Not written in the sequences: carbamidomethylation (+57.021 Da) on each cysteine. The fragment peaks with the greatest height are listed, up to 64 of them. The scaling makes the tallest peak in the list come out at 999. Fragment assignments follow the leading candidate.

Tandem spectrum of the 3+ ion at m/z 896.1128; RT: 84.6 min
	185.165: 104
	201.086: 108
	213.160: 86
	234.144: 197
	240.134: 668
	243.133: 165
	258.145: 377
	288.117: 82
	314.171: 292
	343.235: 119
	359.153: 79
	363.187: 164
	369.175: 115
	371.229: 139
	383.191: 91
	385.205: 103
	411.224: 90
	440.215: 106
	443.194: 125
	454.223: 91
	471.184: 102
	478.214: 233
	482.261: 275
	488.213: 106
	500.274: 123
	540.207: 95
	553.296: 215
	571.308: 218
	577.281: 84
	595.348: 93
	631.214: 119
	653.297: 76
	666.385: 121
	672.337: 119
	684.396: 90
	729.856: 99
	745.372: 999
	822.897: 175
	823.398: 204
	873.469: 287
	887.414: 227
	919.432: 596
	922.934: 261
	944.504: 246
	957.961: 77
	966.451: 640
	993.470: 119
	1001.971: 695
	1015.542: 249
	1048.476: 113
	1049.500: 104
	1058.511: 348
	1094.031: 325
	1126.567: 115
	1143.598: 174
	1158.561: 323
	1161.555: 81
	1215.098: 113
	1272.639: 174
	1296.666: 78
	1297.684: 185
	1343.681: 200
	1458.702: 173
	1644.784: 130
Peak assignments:
234.144 → y2+ +SK
363.187 → y3+ +E
478.214 → y4+ +D
577.281 → y5+ +V
745.372 → y7+ +PA
873.469 → y8+ +K
944.504 → y9+ +A
1015.542 → y10+ +A
1143.598 → y11+ +Q
1272.639 → y12+ +E
1343.681 → y13+ +A
672.337 → y13++
1458.702 → y14+ +D
729.856 → y14++
1644.784 → y15+ +W
822.897 → y15++
887.414 → y16++ +E
922.934 → y17++ +A
966.451 → y18++ +S
1001.971 → y19++ +A
1058.511 → y20++ +L
1094.031 → y21++ +A
1158.561 → y22++ +E
1215.098 → y23++ +I
258.145 → b3+ +ASV
371.229 → b4+ +I
500.274 → b5+ +E
571.308 → b6+ +A
684.396 → b7+ +L
1126.567 → y11-NH3+
1049.500 → y20-H2O++
240.134 → b3-H2O+
482.261 → b5-H2O+
553.296 → b6-H2O+
666.385 → b7-H2O+
343.235 → a4+
185.165 → VI-CO internal
201.086 → EA internal
213.160 → VI internal
243.133 → IE internal
288.117 → SAE internal
314.171 → IEA internal
359.153 → ASAE internal
383.191 → PAVD internal
385.205 → EALA internal
823.398 → y15++ isotope
Peptide candidates:
* ASVIEALASAEWDAEQAAKPAVDESK	confident, 99%
Modifications: none; Formula: C116H184N30O43; Monoisotopic mass: 2685.3134 Da; Matched intensity: 82%; Bond coverage: 21 of 25; Protein: Uncharacterized protein (Esi_0146_0058, D7FKN3); Residues: 111-136

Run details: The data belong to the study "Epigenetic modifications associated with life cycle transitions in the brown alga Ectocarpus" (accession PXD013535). organism=Ectocarpus siliculosus. The sample: strain: Ec32; material: histones from isolated nuclei; extract: acid-extracted histones, SDS-PAGE gel band, protease digest. The protease used was trypsin. Instrument and fragmentation method: Q Exactive HF-X, HCD.